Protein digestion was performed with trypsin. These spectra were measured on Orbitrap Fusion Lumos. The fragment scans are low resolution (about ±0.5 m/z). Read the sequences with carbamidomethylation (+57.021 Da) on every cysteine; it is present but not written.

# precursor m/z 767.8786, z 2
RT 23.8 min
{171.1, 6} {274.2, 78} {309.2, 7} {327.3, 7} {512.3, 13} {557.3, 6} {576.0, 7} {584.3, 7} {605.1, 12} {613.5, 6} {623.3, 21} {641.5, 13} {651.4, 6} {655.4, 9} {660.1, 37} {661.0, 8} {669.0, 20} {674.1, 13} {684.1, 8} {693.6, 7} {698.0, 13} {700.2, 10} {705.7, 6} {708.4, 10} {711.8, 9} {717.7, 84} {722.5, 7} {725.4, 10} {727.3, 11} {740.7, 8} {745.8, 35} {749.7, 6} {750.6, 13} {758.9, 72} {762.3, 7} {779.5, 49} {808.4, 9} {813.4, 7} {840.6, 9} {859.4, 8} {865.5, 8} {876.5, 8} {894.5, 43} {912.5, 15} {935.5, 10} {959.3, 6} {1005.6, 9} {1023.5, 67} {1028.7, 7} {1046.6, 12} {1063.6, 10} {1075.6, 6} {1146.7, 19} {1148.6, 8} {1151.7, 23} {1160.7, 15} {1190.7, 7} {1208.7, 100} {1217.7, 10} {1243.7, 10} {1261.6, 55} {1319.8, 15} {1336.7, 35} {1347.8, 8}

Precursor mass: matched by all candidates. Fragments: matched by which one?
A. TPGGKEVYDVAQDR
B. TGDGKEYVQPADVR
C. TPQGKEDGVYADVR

(C)
b and y ions matched to peaks: 5 for A, 6 for B and 21 for C.

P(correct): 0.99
Peak identities: 274.2 y2, 722.5 y6, 779.5 y7, 894.5 y8, 1023.5 y9, 1151.7 y10, 1208.7 y11, 605.1 y11++, 1336.7 y12, 669.0 y12++, 717.7 y13++, 327.3 b3, 512.3 b5, 641.5 b6, 813.4 b8, 912.5 b9, 1075.6 b10, 1146.7 b11, 1261.6 b12, 876.5 y8-H2O, 1005.6 y9-H2O, 1190.7 y11-H2O, 1319.8 y12-NH3, 660.1 y12-H2O++, 708.4 y13-H2O++, 309.2 b3-H2O, 1243.7 b12-H2O, 171.1 a2, 613.5 a6, 623.3 y5 or b6-H2O, 758.9 prec-H2O++